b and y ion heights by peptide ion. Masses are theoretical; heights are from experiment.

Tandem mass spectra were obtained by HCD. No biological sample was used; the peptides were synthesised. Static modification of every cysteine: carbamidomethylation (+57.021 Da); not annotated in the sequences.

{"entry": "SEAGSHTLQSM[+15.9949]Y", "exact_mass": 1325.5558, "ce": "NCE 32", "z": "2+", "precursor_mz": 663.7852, "moz": [182.081, 217.082, 288.119, 329.117, 392.185, 416.149, 456.215, 491.719, 499.731, 544.207, 569.231, 573.248, 670.279, 783.363, 895.398, 911.422, 982.430, 998.454, 1039.451, 1110.488, 1145.489], "ab": [28, 100, 15, 39, 4, 22, 8, 2, 9, 4, 23, 2, 49, 50, 5, 76, 5, 33, 8, 15, 9], "assignment": ["y1", "b2", "b3", "y2", "b8++", "y3", "b9++", "y8++", "b10++", "y4", "b6", "b11++", "b7", "b8", "y7", "b9", "y8", "b10", "y9", "y10", "b11"]}

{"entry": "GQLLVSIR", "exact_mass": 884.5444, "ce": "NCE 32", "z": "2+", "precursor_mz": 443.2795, "moz": [175.119, 186.087, 288.203, 299.171, 375.235, 412.255, 474.303, 587.388, 700.472], "ab": [16, 100, 4, 24, 33, 1, 78, 90, 93], "assignment": ["y1", "b2", "y2", "b3", "y3", "b4", "y4", "y5", "y6"]}

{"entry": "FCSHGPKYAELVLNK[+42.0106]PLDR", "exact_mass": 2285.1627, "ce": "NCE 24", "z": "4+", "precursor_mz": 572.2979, "moz": [175.119, 250.645, 290.146, 308.106, 335.698, 392.719, 403.230, 449.261, 489.219, 500.283, 524.737, 532.197, 589.258, 596.303, 645.800, 670.388, 695.335, 751.877, 784.431, 808.898, 814.366, 893.951, 897.515, 1290.594, 1389.662], "ab": [5, 20, 3, 3, 7, 11, 7, 9, 1, 100, 1, 1, 14, 58, 76, 15, 72, 18, 29, 20, 3, 7, 11, 1, 1], "assignment": ["y1", "y4++", "y2", "b2", "y5++", "y6++", "y3", "y7++", "b8++", "y4", "b9++", "b4", "b10++", "b15+++", "b11++", "y5", "b12++", "b13++", "y6", "b14++", "b7", "b15++", "y7", "b11", "b12"]}

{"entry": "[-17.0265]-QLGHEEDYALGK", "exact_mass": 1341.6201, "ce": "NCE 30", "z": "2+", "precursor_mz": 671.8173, "moz": [147.113, 204.134, 225.123, 317.218, 388.255, 419.204, 478.193, 513.712, 531.249, 548.246, 551.319, 559.759, 616.301, 666.346, 677.289, 792.316, 795.388, 924.431, 955.379, 1026.416, 1139.500, 1196.522], "ab": [28, 100, 4, 36, 15, 41, 2, 3, 25, 30, 24, 19, 1, 12, 20, 46, 20, 32, 46, 74, 24, 10], "assignment": ["y1", "y2", "b2", "y3", "y4", "b4", "b8++", "b9++", "y9++", "b5", "y5", "y10++", "y11++", "y6", "b6", "b7", "y7", "y8", "b8", "b9", "b10", "b11"]}

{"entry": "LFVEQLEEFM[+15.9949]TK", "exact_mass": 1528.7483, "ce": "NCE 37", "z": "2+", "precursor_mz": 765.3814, "moz": [147.113, 248.160, 261.160, 360.228, 395.196, 489.271, 542.264, 671.307, 800.349, 913.434, 1041.492, 1170.535, 1269.603], "ab": [22, 16, 100, 11, 25, 6, 23, 16, 19, 13, 5, 7, 3], "assignment": ["y1", "y2", "b2", "b3", "y3", "b4", "y4", "y5", "y6", "y7", "y8", "y9", "y10"]}

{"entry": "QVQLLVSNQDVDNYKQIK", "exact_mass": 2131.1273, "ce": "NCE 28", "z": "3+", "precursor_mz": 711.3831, "moz": [147.113, 228.134, 260.197, 356.193, 388.255, 397.232, 454.745, 469.277, 504.280, 516.350, 561.793, 582.361, 625.822, 679.414, 681.429, 682.844, 726.360, 775.894, 793.457, 832.436, 888.978, 908.484, 953.007, 1002.542, 1007.552, 1122.579, 1250.638, 1451.713], "ab": [15, 31, 8, 17, 12, 5, 2, 7, 8, 7, 5, 7, 6, 6, 2, 19, 100, 98, 12, 69, 46, 24, 48, 12, 17, 17, 6, 7], "assignment": ["y1", "b2", "y2", "b3", "y3", "y6++", "y7++", "b4", "y8++", "y4", "y9++", "b5", "y10++", "y5", "b6", "y11++", "y12++", "y13++", "y6", "y14++", "y15++", "y7", "y16++", "y17++", "y8", "y9", "y10", "y12"]}

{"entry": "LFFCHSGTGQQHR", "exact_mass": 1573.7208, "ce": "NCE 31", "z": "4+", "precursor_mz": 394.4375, "moz": [156.593, 175.119, 261.160, 312.178, 313.162, 336.497, 363.686, 389.841, 392.196, 435.712, 438.863, 440.236, 504.242, 568.295, 584.257, 625.316, 657.791, 726.364, 783.386, 870.418, 1007.477], "ab": [13, 80, 13, 61, 9, 11, 9, 15, 5, 21, 14, 70, 68, 17, 42, 42, 22, 14, 53, 100, 9], "assignment": ["y2++", "y1", "b2", "y2", "y5++", "y9+++", "y6++", "y10+++", "y7++", "y8++", "y11+++", "y3", "y9++", "y4", "y10++", "y5", "y11++", "y6", "y7", "y8", "y9"]}

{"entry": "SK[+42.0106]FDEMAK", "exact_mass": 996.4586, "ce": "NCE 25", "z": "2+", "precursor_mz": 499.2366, "moz": [147.113, 218.150, 258.145, 349.190, 405.213, 455.721, 478.233, 593.260, 740.328, 910.434], "ab": [5, 5, 44, 4, 5, 12, 6, 15, 100, 2], "assignment": ["y1", "y2", "b2", "y3", "b3", "y7++", "y4", "y5", "y6", "y7"]}

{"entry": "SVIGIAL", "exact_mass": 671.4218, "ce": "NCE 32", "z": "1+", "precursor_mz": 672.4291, "moz": [132.102, 187.108, 203.139, 300.192, 316.223, 357.213, 373.245, 470.297, 486.329, 541.334], "ab": [2, 28, 25, 16, 2, 100, 4, 15, 9, 5], "assignment": ["y1", "b2", "y2", "b3", "y3", "b4", "y4", "b5", "y5", "b6"]}

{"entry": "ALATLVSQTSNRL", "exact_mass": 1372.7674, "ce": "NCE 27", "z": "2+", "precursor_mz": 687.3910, "moz": [185.128, 256.166, 288.203, 357.213, 402.246, 452.746, 470.297, 489.278, 509.288, 559.812, 569.366, 590.326, 595.330, 621.844, 656.398, 718.384, 805.416, 885.504, 904.485, 1017.569, 1118.616, 1189.654], "ab": [31, 17, 4, 27, 6, 1, 21, 15, 2, 4, 12, 24, 3, 2, 3, 18, 100, 1, 74, 23, 18, 15], "assignment": ["b2", "b3", "y2", "b4", "y3", "y8++", "b5", "y4", "y9++", "y10++", "b6", "y5", "y11++", "b12++", "b7", "y6", "y7", "b9", "y8", "y9", "y10", "y11"]}

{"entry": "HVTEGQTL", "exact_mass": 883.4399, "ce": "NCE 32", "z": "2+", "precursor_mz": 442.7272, "moz": [132.102, 233.150, 237.135, 338.182, 467.225, 524.246, 652.305, 753.353], "ab": [69, 61, 100, 22, 34, 42, 57, 13], "assignment": ["y1", "y2", "b2", "b3", "b4", "b5", "b6", "b7"]}

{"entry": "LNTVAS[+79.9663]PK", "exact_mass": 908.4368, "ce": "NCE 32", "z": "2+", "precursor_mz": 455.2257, "moz": [147.113, 228.134, 244.166, 291.138, 329.182, 411.164, 482.201, 581.269, 682.317, 796.360], "ab": [29, 90, 100, 3, 22, 18, 45, 42, 96, 60], "assignment": ["y1", "b2", "y2", "y5++", "b3", "y3", "y4", "y5", "y6", "y7"]}